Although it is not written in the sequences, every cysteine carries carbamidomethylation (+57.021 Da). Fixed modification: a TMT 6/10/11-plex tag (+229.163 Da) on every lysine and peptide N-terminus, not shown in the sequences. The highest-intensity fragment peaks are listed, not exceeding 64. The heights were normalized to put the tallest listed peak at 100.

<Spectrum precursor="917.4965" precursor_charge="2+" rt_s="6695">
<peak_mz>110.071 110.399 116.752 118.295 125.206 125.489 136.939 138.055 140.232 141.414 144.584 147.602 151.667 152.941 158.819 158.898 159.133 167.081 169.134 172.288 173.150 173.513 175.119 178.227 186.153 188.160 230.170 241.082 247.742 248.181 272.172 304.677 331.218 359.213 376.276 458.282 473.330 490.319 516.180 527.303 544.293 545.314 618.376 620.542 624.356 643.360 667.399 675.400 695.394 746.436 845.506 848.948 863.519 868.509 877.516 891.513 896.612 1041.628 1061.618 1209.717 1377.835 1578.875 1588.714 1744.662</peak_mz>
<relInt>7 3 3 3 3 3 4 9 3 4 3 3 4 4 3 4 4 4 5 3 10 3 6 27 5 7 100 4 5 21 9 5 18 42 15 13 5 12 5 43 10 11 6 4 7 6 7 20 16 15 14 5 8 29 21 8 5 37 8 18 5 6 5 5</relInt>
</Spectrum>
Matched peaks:
whole tag 230.170
b3-98 527.303
b1 359.213
y8 1041.628
precursor-98(2+) 868.509
y4 675.400
a1 331.218
y10 1209.717
b5-98 695.394
y5 746.436
y1 376.276
y6 845.506
b2 458.282
y2 490.319
b9-98 1061.618
b7-98 891.513
b4-98 624.356
y3 618.376
Likeliest peptide: EVS[+79.9663]PAPVVAGQNK
Probability: 99%
PTMs: phosphorylation on S3
Mass error: -1.0 ppm
Explained intensity: 59%
Species: Mus musculus
Observed mass: 1832.978 Da
Residues the ladder does not order: P4-A5, P6-V7

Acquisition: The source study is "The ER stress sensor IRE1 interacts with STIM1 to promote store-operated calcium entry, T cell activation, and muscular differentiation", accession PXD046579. Sample: Mus musculus. Experimental condition: strain: mouse embryonic fibroblasts; material: cells; medium: 25 mM glucose medium; extract: Fe-NTA phosphopeptide enrichment; mixed genotypes: IRE1 knockout and IRE1 knockout with IRE1-HA re-expression. The sample was digested using trypsin. These are HCD spectra acquired on Orbitrap Fusion Lumos.